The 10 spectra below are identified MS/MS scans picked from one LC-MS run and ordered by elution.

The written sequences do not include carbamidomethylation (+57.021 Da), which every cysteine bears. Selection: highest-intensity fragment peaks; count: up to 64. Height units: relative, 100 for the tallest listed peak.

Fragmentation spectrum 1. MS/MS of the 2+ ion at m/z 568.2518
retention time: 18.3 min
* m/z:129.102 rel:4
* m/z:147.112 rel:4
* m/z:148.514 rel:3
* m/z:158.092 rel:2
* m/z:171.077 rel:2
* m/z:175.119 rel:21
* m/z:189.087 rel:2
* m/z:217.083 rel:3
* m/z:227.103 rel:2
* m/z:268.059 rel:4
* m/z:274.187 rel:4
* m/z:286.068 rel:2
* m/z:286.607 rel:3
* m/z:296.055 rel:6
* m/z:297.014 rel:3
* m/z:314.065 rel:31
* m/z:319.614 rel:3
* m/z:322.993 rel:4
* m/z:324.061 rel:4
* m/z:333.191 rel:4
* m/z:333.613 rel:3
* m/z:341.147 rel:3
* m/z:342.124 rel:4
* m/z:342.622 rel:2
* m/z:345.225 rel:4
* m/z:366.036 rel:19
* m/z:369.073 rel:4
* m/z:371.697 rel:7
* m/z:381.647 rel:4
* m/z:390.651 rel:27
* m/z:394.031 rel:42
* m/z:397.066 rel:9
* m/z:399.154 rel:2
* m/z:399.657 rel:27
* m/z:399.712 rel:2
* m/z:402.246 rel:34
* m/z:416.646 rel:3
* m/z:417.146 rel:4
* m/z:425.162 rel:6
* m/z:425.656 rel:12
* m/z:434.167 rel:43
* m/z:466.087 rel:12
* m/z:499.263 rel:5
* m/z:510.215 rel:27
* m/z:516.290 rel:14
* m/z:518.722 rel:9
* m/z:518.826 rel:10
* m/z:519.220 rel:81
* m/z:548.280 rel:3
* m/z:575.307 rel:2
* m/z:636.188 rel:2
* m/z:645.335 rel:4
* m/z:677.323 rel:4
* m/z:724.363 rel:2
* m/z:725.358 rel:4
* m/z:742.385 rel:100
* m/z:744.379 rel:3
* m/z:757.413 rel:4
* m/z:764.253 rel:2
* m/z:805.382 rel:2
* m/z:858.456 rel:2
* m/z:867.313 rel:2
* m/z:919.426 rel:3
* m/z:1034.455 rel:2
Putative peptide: TDNQENTWK, 90%
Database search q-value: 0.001
Fragment assignments:
129.102	y1-H2O
147.112	y1
189.087	a2
217.083	b2
333.191	y2
548.280	y4
677.323	y5
805.382	y6
919.426	y7
1034.455	y8

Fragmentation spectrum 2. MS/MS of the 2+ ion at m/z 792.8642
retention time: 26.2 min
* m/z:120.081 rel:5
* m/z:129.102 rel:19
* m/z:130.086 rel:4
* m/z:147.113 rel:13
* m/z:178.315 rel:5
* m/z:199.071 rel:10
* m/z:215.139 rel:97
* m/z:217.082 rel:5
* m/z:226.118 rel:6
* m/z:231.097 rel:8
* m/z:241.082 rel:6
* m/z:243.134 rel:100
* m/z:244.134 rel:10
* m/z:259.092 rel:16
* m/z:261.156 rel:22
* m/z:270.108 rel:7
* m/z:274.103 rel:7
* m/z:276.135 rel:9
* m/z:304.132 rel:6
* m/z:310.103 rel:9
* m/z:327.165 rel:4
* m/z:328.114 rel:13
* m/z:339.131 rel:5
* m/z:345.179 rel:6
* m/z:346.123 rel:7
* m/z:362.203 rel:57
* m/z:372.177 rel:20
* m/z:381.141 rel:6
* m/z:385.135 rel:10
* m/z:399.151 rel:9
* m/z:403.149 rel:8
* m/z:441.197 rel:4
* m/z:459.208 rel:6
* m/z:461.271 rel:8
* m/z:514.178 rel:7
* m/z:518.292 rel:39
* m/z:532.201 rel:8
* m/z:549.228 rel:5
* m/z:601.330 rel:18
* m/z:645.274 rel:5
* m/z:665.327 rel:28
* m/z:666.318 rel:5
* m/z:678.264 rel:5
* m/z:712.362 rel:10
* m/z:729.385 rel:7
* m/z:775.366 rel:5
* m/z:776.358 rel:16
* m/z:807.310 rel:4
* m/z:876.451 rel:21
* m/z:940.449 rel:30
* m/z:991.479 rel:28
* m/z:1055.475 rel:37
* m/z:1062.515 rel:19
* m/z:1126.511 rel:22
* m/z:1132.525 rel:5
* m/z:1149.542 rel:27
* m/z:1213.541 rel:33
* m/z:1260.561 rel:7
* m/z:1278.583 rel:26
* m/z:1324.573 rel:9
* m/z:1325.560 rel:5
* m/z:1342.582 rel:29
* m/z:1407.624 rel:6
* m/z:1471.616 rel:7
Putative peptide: IEESADFQM(+15.99)GVTNK, 99%
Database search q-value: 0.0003
Fragment assignments:
120.081	F immonium
129.102	y1-H2O
130.086	y1-NH3
147.113	y1
199.071	int. ES-H2O
215.139	a2
217.082	int. ES
231.097	int. EE-CO
241.082	int. EE-H2O
243.134	b2
259.092	int. EE
261.156	y2
274.103	int. SAD
276.135	int. FQ
304.132	int. M(+15.99)GV
328.114	int. EES-H2O
345.179	y3-NH3
346.123	int. EES
362.203	y3
372.177	b3
441.197	b4-H2O
459.208	b4
461.271	y4
518.292	y5
601.330	y6-CH4SO
645.274	b6
665.327	y6
729.385	y7-CH4SO
775.366	y7-H2O
776.358	y7-NH3
876.451	y8-CH4SO
940.449	y8
991.479	y9-CH4SO
1055.475	y9
1062.515	y10-CH4SO
1126.511	y10
1213.541	y11
1324.573	b12
1325.560	y12-NH3
1342.582	y12

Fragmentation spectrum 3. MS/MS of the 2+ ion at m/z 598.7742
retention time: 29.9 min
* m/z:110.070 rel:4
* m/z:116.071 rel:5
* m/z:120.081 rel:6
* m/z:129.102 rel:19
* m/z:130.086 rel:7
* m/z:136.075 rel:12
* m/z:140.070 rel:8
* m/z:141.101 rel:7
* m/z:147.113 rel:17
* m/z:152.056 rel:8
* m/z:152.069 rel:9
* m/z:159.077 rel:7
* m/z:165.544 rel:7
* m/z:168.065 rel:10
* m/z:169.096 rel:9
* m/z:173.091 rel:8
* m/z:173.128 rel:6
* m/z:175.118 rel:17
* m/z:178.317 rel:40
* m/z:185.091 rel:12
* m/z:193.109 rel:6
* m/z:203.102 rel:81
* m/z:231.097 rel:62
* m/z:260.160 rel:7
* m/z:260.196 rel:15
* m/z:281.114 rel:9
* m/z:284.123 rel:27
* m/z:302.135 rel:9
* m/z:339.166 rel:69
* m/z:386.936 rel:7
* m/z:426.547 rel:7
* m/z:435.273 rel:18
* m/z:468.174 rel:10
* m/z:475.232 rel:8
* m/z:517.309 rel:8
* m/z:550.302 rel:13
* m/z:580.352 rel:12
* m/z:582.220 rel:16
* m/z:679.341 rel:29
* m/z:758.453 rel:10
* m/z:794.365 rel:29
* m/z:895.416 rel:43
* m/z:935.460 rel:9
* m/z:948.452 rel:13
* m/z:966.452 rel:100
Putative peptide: TEATDEDIFR, 99%
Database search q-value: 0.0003
Fragment assignments:
120.081	F immonium
173.091	int. AT
175.118	y1
203.102	a2
231.097	b2
284.123	b3-H2O
302.135	b3
435.273	y3
550.302	y4
679.341	y5
794.365	y6
895.416	y7
948.452	y8-H2O
966.452	y8

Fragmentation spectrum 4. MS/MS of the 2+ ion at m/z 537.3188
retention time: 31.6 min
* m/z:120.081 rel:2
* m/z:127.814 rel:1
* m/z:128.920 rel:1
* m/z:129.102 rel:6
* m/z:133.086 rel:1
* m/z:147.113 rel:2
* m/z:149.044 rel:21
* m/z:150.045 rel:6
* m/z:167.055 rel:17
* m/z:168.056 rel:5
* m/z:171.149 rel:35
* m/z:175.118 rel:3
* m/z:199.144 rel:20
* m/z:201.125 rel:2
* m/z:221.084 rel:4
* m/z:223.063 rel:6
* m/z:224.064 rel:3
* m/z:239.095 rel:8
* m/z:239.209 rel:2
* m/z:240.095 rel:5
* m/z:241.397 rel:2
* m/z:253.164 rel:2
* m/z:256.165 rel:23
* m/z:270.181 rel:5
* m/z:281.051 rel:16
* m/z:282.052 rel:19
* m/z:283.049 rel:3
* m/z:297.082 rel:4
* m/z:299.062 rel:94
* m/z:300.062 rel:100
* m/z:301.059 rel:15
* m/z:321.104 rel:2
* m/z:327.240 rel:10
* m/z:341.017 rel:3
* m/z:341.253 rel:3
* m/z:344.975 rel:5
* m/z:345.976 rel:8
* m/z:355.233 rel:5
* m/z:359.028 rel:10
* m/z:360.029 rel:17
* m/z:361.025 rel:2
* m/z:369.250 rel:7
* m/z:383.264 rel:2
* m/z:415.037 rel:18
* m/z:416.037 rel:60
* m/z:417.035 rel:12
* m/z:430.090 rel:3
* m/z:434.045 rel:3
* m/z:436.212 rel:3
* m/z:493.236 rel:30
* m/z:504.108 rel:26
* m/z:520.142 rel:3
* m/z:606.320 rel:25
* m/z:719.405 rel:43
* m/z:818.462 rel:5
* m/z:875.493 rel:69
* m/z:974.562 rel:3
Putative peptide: VVGVLLGSSSR, 99%
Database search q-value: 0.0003
Fragment assignments:
171.149	a2
175.118	y1
199.144	b2
256.165	b3
270.181	int. GVL
327.240	a4
355.233	b4
369.250	int. VGVL
383.264	int. GVLL
436.212	y4
493.236	y5
606.320	y6
719.405	y7
875.493	y9
974.562	y10

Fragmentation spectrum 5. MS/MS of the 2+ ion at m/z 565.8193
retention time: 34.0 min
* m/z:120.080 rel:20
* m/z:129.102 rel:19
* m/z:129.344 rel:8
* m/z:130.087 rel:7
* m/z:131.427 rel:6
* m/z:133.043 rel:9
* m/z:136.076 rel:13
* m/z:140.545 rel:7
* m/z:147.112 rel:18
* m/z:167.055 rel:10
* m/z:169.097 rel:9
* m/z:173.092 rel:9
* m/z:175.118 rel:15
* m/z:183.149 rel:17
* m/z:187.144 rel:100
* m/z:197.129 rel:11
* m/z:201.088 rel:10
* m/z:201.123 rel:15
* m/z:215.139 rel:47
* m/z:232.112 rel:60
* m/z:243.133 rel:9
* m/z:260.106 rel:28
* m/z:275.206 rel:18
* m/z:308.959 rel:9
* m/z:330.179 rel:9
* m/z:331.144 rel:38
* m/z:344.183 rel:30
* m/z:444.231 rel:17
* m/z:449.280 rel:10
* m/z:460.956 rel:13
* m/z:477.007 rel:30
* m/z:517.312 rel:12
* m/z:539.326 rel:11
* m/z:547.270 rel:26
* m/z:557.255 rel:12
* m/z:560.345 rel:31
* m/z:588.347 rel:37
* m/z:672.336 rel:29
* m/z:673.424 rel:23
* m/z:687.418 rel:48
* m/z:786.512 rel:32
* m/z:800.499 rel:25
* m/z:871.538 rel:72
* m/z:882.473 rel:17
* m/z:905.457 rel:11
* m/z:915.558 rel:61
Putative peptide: CVAIVASAALR, 99%
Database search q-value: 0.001
Fragment assignments:
133.043	a1
175.118	y1
232.112	a2
260.106	b2
331.144	b3
444.231	b4
517.312	y5
588.347	y6
687.418	y7
800.499	y8
871.538	y9

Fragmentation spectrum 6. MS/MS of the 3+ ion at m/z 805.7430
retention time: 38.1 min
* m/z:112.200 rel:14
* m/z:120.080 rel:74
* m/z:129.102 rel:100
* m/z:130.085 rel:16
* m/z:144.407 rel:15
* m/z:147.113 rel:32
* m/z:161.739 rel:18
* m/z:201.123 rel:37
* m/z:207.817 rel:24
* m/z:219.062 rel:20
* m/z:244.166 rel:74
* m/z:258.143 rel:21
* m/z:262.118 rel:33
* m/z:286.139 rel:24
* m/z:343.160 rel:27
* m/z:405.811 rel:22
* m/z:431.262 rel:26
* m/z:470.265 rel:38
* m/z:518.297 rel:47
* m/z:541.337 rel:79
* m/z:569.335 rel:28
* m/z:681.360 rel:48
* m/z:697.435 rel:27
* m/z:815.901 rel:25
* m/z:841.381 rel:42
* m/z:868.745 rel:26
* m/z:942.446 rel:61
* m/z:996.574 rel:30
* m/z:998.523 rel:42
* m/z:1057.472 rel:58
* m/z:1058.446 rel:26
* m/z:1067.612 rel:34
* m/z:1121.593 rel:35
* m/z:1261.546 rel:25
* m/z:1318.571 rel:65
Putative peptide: VKPTTAVVTSLGGFDTCYSGQVK, 90%
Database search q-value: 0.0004
Fragment assignments:
120.080	F immonium
129.102	y1-H2O
130.085	y1-NH3
147.113	y1
201.123	int. VT
258.143	int. SLG
262.118	int. GGF
431.262	y4
470.265	int. PTTAV
518.297	y5
569.335	b12-NH3^2+
681.360	y6
697.435	b7
841.381	y7
942.446	y8
1057.472	y9
1261.546	y11
1318.571	y12

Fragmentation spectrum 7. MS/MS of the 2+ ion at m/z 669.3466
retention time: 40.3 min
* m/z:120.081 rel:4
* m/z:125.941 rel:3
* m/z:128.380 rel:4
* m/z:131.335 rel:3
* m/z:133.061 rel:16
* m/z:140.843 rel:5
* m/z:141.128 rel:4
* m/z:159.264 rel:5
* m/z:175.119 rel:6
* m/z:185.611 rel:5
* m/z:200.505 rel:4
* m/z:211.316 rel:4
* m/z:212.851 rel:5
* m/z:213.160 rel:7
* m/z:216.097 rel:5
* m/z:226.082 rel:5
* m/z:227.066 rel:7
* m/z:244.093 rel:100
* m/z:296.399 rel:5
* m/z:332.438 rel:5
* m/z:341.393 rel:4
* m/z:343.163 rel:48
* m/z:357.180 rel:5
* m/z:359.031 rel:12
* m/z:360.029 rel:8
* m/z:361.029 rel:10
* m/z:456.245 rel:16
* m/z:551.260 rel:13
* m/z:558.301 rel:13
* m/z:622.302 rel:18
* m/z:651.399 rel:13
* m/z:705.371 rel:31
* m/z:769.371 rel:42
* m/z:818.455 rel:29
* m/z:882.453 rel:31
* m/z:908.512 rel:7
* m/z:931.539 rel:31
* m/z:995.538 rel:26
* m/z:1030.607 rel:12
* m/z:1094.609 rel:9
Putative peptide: DQVLLFAAM(+15.99)ASR, 99%
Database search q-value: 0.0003
Fragment assignments:
120.081	F immonium
175.119	y1
213.160	int. VL
216.097	a2
226.082	b2-H2O
227.066	b2-NH3
244.093	b2
343.163	b3
456.245	b4
551.260	y5
558.301	y6-CH4SO
622.302	y6
705.371	y7-CH4SO
769.371	y7
818.455	y8-CH4SO
882.453	y8
931.539	y9-CH4SO
995.538	y9
1030.607	y10-CH4SO
1094.609	y10

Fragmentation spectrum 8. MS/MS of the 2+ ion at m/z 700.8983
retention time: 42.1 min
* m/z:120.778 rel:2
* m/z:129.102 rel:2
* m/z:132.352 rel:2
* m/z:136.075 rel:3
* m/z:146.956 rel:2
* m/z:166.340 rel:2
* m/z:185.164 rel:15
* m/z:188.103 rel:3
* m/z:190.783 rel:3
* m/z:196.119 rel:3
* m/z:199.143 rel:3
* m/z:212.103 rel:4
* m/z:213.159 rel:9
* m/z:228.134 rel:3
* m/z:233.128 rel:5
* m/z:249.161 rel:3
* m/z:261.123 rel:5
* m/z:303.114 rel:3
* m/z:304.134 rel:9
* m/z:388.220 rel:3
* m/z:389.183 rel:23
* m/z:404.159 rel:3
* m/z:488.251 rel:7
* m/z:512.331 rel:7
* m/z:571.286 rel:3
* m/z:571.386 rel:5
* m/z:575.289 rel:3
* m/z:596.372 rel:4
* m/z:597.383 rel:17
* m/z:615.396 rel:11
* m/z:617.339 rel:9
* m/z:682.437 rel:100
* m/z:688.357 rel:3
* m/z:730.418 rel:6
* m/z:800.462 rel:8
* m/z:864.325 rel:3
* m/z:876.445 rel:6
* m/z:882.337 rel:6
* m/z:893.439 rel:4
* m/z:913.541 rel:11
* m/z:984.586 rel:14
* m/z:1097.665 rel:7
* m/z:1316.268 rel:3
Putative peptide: VGM(+15.99)IAINDGILLR, 90%
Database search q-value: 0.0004
Fragment assignments:
129.102	a2
304.134	b3
488.251	b5
571.386	y5
800.462	y7
913.541	y8
984.586	y9
1097.665	y10

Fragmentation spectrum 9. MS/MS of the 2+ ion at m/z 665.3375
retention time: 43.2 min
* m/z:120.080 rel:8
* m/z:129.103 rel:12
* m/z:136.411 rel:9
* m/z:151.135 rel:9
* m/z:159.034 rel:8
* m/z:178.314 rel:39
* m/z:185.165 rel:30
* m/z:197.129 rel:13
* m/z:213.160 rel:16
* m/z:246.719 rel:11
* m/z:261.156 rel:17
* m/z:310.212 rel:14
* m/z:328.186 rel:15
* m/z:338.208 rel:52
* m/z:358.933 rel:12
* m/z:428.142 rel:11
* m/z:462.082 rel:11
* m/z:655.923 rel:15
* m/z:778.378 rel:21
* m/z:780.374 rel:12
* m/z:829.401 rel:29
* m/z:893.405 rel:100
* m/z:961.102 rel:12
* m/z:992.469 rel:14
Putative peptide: (-17.03)-QILVDLQM(+15.99)ENK, 90%
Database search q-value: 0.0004
Fragment assignments:
129.103	y1-H2O
185.165	int. LV-CO
197.129	a2
213.160	int. LV
261.156	y2
310.212	a3
328.186	int. LVD
338.208	b3
778.378	y6
893.405	y7
992.469	y8

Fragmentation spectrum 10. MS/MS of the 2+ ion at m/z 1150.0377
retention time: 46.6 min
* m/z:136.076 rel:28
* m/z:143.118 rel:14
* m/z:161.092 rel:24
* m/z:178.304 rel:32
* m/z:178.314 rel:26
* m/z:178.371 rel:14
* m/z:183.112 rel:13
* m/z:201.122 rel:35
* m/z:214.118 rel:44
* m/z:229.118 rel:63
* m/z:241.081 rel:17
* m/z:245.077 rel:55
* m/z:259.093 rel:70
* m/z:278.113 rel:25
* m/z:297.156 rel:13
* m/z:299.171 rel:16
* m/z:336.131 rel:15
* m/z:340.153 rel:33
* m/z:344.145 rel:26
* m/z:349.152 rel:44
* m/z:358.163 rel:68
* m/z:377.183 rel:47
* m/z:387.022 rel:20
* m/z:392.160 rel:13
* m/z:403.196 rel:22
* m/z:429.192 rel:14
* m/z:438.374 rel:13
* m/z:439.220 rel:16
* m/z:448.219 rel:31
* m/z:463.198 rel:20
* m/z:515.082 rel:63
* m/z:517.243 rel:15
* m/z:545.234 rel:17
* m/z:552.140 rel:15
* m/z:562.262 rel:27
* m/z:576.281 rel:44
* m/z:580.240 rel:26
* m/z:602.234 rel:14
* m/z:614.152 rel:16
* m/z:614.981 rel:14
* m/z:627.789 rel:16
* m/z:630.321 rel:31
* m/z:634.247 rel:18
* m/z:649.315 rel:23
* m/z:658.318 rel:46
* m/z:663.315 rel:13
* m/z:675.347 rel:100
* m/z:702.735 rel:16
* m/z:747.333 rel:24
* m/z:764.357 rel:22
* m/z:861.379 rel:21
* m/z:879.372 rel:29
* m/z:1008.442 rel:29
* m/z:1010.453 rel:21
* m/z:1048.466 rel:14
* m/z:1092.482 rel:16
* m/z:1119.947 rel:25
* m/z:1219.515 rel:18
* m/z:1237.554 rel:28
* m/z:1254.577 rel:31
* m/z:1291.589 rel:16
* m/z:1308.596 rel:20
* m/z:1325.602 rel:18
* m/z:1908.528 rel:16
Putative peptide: VNYANISTNNYALDEVEEVAA, 90%
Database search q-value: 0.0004
Fragment assignments:
136.076	Y immonium
161.092	y2
214.118	b2
299.171	int. ANI
340.153	int. LDE-H2O
344.145	int. DEV
349.152	int. NYA
358.163	int. LDE
377.183	b3
448.219	b4
545.234	b5-NH3
562.262	b5
658.318	b6-NH3
675.347	b6
861.379	y8
1237.554	b11-NH3
1254.577	b11
1308.596	b12-NH3
1325.602	b12

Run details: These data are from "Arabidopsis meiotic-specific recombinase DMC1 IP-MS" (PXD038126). The biological material was derived from Arabidopsis thaliana. Proteolysis: trypsin. Acquired on Orbitrap Fusion Lumos with HCD.